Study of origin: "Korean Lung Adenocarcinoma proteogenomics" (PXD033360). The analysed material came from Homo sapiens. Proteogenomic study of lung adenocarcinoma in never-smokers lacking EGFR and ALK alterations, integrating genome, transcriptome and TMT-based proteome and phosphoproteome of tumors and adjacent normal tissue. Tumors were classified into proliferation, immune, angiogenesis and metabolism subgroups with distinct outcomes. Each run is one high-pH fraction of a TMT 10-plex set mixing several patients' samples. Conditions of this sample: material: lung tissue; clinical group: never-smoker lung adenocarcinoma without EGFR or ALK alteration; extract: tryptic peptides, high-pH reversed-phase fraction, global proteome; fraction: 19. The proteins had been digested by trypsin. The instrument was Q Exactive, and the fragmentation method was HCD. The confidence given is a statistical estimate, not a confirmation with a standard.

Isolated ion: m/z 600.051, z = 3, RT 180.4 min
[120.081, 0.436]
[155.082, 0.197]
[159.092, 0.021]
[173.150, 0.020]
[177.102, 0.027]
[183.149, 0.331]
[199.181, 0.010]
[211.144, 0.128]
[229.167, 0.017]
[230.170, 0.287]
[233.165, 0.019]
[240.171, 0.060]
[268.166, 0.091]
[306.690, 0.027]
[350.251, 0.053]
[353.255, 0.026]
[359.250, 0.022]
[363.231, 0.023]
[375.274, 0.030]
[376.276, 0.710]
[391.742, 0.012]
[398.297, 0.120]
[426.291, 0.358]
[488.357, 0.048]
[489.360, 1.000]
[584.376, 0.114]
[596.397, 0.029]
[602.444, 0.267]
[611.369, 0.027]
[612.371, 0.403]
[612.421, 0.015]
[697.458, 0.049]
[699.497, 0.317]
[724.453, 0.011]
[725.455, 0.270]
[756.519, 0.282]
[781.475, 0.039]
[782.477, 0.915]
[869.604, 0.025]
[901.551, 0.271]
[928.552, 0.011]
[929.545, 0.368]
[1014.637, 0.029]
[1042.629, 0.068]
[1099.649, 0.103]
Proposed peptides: {"(tmt)-PVWLGFLGPIIK(tmt)": "secure"}
Modifications: a TMT 6/10/11-plex tag on the N-terminus and a TMT 6/10/11-plex tag on K12; Theoretical neutral mass: 1797.1322 Da; Explained intensity: 94%; Bonds covered: 10 of 11; Organism: Homo sapiens; Order not fixed by the main ion series: P1-V2
Peak assignments:
mz,ion
376.276,y1
489.360,y2
602.444,y3
699.497,y4
350.251,y4++
756.519,y5
869.604,y6
426.291,b2
612.371,b3
725.455,b4
782.477,b5
929.545,b6
1042.629,b7
1099.649,b8
359.250,y1-NH3
398.297,a2
584.376,a3
697.458,a4
901.551,a6
1014.637,a7
155.082,internal GP
183.149,internal PI-CO
211.144,internal PI
268.166,internal LGP
120.081,imm(F)
159.092,imm(W)
230.170,intact tag